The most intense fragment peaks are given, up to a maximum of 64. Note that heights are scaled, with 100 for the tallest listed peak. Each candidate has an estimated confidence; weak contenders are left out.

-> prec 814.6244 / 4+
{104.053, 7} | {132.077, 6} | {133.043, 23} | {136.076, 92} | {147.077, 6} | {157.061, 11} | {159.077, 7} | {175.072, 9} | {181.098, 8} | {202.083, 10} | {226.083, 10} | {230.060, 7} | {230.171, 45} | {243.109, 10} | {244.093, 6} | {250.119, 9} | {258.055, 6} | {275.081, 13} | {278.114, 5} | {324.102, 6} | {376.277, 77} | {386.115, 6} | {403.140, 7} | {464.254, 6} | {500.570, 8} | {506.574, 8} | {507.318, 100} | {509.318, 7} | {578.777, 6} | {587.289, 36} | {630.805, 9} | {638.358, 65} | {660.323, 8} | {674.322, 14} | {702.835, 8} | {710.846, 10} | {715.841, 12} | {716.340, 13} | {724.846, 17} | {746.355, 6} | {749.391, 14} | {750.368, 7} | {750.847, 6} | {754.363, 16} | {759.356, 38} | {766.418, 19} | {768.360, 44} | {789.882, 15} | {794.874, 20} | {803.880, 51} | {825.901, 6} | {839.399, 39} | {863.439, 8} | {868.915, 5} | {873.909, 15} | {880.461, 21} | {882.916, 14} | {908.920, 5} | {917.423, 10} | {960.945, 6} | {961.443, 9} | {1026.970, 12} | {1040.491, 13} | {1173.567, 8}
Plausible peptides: {"(+229.16)-FERQHMDSSTSAASSSNYC(+57.02)NQMMK(+229.16)": "99%"}
Molecular formula: C127[13C]8H213N37[15N]2O46S4
Theoretical neutral mass: 3254.4619 Da
Error: +2.0 ppm
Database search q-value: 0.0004
Taxon: Bos taurus
Neutral mass: 3254.468 Da
Assignments: {"376.277": "y1", "507.318": "y2", "638.358": "y3", "766.418": "y4", "880.461": "y5", "1040.491": "y6", "464.254": "b5 2+", "1173.567": "b7", "587.289": "b7 2+", "630.805": "b8 2+", "674.322": "b9 2+", "724.846": "b10 2+", "768.360": "b11 2+", "803.880": "b12 2+", "839.399": "b13 2+", "882.916": "b14 2+", "1026.970": "b17 2+", "749.391": "y4-NH3", "863.439": "y5-NH3", "578.777": "b7-NH3 2+", "715.841": "b10-H2O 2+", "759.356": "b11-H2O 2+", "794.874": "b12-H2O 2+", "873.909": "b14-H2O 2+", "917.423": "b15-H2O 2+", "960.945": "b16-H2O 2+", "147.077": "int(SS-CO)", "157.061": "int(SS-H2O)", "159.077": "int(SA)", "175.072": "int(SS)", "202.083": "int(SN)", "243.109": "int(NQ)", "250.119": "int(NY-CO)", "275.081": "int(C(+57.02)N)", "278.114": "int(NY)", "324.102": "int(YC(+57.02))", "403.140": "int(C(+57.02)NQ)", "104.053": "M immonium", "133.043": "C(cam) immonium", "136.076": "Y immonium", "230.171": "cleaved tag", "716.340": "b10-H2O 2+ iso1", "961.443": "b16-H2O 2+ iso1"}

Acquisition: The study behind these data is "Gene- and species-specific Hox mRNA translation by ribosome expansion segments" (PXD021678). The sample analysed here came from Mus musculus. Sample details: strain: C3H/10T1/2; material: cell lysate; extract: 4xS1m aptamer RNA pulldown, RNase A eluate. Digestion enzyme: trypsin. The instrument was LTQ Orbitrap Elite, and the fragmentation method was HCD.